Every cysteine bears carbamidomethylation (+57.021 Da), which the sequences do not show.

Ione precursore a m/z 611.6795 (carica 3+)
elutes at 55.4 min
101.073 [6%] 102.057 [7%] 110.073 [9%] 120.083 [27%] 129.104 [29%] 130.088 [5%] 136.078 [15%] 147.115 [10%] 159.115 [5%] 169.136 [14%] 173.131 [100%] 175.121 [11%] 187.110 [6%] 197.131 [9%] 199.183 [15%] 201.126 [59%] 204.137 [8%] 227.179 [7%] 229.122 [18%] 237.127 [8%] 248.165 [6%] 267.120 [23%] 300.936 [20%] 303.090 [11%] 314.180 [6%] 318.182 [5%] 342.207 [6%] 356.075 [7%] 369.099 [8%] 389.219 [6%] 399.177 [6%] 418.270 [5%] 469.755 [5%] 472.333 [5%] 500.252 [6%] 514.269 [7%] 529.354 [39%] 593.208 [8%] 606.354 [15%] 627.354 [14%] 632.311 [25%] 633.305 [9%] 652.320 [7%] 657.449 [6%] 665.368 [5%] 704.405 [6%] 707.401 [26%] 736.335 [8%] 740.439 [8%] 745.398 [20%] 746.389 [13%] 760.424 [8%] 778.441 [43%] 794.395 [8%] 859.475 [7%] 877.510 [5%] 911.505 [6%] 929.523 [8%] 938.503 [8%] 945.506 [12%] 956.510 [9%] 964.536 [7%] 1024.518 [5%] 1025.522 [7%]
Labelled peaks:
| m/z | ion |
|---|---|
| 147.115 | y1 +K |
| 248.165 | y2 +T |
| 418.270 | y4 +GL |
| 606.354 | y6 +ST |
| 707.401 | y7 +T |
| 778.441 | y8 +A |
| 877.510 | y9 +V |
| 964.536 | y10 +S |
| 760.424 | y15 2+ |
| 514.269 | b5 |
| 627.354 | b6 +L |
| 740.439 | b7 +I |
| 956.510 | b9 +ES |
| 129.104 | y1-H2O |
| 130.088 | y1-NH3 |
| 201.126 | y4-NH3 2+ |
| 938.503 | b9-H2O |
| 469.755 | b9-H2O 2+ |
| 102.057 | imm. E |
Top hit: ANKAELIESVATSTGLTK (0.99)
Calculated monoisotopic mass: 1831.9891 Da; Share of listed intensity explained: 33%; Cleavages seen: 12 of 17; Observed mass: 1832.017 Da; Residues the ladder does not order: A1-K3, A4-E5, S13-T14, G15-L16

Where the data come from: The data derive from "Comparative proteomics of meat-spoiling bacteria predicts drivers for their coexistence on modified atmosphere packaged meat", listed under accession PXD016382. Recorded for this sample: material: bacterial cells; medium: meat simulation medium; time: exponential growth phase. Proteins were digested with trypsin. Measured on Q Exactive HF-X (HCD).